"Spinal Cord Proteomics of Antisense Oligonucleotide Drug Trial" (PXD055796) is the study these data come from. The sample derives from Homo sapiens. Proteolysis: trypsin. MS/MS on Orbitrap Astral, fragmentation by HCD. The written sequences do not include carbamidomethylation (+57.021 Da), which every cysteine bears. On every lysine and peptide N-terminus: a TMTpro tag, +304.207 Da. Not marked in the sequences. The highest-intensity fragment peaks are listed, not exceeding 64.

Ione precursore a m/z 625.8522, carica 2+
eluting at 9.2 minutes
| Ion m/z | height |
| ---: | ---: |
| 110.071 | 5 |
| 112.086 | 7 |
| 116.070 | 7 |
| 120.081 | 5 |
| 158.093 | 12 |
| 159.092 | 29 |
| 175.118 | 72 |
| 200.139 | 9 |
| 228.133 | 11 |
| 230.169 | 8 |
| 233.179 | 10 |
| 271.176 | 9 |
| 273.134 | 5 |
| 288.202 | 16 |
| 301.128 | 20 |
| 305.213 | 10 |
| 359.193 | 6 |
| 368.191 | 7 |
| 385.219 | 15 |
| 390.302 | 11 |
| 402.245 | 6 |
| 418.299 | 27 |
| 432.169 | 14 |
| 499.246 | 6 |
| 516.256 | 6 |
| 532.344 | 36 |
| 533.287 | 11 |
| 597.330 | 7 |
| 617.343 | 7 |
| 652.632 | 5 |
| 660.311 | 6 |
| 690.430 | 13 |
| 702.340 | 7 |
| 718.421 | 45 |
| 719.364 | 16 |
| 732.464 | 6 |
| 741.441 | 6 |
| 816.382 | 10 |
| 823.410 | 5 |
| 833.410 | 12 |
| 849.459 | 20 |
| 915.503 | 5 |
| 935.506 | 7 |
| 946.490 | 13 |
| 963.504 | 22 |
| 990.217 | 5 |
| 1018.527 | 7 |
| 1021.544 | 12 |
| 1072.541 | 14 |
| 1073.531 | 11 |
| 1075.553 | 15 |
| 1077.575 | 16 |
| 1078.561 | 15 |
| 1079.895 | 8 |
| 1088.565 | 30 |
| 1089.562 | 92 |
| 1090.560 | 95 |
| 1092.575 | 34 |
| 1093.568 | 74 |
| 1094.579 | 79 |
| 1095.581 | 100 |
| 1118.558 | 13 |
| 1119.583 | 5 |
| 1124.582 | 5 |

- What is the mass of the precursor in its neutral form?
  1249.690 Da = 2 × (m/z − 1.00728).

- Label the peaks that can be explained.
  y1 175.118, y2 288.202, y3 402.245, y4 533.287, y5 719.364, y6 833.410, b1 418.299, b2 532.344, b3 718.421, b4 849.459, b5 963.504, y1-NH3 158.093, y2-NH3 271.176, y3-NH3 385.219, y4-NH3 516.256, y5-NH3 702.340, y6-NH3 816.382, a1 390.302, a3 690.430, a5 935.506, precursor-NH3++ 617.343, int(NWM) 432.169, Imm-R-NH3 112.086, Imm-W 159.092, tag ion 305.213

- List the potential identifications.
  LNWMNLR
Estimated probability: 99%

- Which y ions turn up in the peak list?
  y1, y2, y3, y4, y5 and y6.